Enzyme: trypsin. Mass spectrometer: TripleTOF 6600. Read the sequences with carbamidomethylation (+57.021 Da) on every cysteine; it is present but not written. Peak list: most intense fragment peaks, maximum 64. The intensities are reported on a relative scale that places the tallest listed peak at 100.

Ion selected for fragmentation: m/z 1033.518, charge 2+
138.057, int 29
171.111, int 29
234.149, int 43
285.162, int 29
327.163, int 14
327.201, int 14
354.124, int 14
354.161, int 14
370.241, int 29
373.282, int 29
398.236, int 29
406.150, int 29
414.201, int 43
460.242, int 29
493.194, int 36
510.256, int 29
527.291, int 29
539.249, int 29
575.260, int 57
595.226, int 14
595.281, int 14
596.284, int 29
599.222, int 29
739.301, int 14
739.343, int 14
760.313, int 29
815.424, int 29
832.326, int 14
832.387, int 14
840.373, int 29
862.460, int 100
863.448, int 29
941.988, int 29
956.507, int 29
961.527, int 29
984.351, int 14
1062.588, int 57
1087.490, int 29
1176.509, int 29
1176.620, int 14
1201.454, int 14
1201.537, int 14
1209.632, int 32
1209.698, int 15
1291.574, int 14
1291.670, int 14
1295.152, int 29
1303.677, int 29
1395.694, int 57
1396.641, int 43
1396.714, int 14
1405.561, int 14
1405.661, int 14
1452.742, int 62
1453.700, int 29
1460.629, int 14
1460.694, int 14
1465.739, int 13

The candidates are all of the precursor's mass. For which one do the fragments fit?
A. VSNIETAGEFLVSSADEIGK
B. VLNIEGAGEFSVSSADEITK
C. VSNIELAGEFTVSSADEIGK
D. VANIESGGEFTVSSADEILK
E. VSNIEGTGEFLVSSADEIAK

D: VANIESGGEFTVSSADEILK. The counts of b and y ions that match are 0 for A, 2 for B, 0 for C, 10 for D and 0 for E.

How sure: 99%
Labelled peaks:
- 862.460: y(8)
- 1452.742: y(14)
- 1062.588: y(10)
- 1395.694: y(13)
- 1209.632: y(11)
- 171.111: b(2)
- 373.282: y(3)
- 398.236: b(4)
- 510.256: b(5)-NH3
- 527.291: b(5)
- 840.373: b(9)-NH3
- 961.527: y(9)
- 1087.490: b(11)-H2O